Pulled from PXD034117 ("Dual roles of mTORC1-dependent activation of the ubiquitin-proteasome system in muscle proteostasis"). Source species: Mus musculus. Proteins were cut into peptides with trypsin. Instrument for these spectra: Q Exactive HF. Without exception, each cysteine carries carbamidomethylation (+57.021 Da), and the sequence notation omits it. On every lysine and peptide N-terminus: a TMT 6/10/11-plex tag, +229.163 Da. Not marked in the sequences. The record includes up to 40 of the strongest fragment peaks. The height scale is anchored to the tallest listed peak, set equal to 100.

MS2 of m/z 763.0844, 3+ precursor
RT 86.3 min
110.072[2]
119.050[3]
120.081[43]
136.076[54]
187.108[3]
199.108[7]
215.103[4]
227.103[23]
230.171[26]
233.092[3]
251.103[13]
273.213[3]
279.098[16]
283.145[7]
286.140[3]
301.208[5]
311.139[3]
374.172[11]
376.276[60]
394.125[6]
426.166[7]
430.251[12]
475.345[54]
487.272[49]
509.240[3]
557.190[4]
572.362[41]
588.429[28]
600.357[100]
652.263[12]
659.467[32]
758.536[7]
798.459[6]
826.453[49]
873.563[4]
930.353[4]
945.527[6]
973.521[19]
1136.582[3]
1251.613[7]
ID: AEGIPEFYDYDVALVK
ID confidence: confident, 99%
Molecular formula: C102[13C]8H165N19[15N]2O31 | Matched intensity: 98% | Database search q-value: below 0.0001 | Observed mass: 2286.231 Da | Order taken from the database: P5-E6
Peak assignments: 120.08 (immonium F), 136.08 (immonium Y), 187.11 (internal DV-CO), 199.11 (internal PE-CO), 215.10 (internal DV), 227.10 (internal PE), 230.17 (cleaved tag), 251.10 (internal YD-CO), 273.21 (a1), 279.10 (internal YD), 283.15 (internal FY-CO), 286.14 (internal DVA), 301.21 (b1), 311.14 (internal FY), 374.17 (internal PEF), 376.28 (y1), 394.13 (internal DYD), 426.17 (internal FYD), 430.25 (b2), 475.35 (y2), 487.27 (b3), 557.19 (internal YDYD), 572.36 (a4), 588.43 (y3), 600.36 (b4), 652.26 (internal PEFYD), 659.47 (y4), 758.54 (y5), 798.46 (a6), 826.45 (b6), 873.56 (y6), 945.53 (a7), 973.52 (b7), 1136.58 (b8), 1251.61 (b9)